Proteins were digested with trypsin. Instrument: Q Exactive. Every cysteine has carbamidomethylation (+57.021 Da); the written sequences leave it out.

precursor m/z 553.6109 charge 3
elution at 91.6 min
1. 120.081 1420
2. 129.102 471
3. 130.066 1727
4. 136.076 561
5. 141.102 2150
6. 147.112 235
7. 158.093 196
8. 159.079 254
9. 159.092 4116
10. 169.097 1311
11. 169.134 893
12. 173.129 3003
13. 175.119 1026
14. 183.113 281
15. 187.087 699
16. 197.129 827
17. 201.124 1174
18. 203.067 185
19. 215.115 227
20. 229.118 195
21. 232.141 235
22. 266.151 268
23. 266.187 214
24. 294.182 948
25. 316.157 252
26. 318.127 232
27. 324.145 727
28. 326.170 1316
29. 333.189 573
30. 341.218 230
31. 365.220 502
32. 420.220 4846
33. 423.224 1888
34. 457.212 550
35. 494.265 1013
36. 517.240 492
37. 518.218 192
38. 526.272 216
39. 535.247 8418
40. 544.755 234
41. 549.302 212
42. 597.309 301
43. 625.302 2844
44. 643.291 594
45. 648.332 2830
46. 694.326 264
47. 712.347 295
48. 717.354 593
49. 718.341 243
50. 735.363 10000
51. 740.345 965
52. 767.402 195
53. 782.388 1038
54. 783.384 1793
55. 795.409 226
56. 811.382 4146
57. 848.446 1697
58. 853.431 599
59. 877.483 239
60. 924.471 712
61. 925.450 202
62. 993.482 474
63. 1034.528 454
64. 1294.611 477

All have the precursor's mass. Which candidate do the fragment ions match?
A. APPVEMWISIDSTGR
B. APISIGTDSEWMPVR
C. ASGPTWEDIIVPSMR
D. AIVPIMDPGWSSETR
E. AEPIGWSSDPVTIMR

The answer is A. Ion matches (b and y): 17 for A, 2 for B, 2 for C, 1 for D and 1 for E.

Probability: 0.99
Identified fragments:
  141.102 a2
  158.093 y1-NH3
  159.092 immonium W
  169.097 b2
  169.134 internal PV-CO
  173.129 internal IS-CO
  175.119 y1
  183.113 internal IS-H2O
  197.129 internal PV
  201.124 internal IS
  203.067 internal DS
  215.115 y2-NH3
  229.118 internal VE
  232.141 y2
  266.151 b3
  294.182 internal PPV
  318.127 internal MW
  326.170 internal PVE
  333.189 y3
  365.220 b4
  420.220 y4
  423.224 internal PPVE
  457.212 internal PVEM
  494.265 b5
  517.240 y5-H2O
  518.218 y5-NH3
  535.247 y5
  597.309 a6
  625.302 b6
  643.291 internal PVEMW
  648.332 y6
  717.354 y7-H2O
  718.341 y7-NH3
  735.363 y7
  740.345 internal PPVEMW
  783.384 a7
  811.382 b7
  848.446 y8
  924.471 b8
  993.482 b9-H2O
  1034.528 y9
  1294.611 y11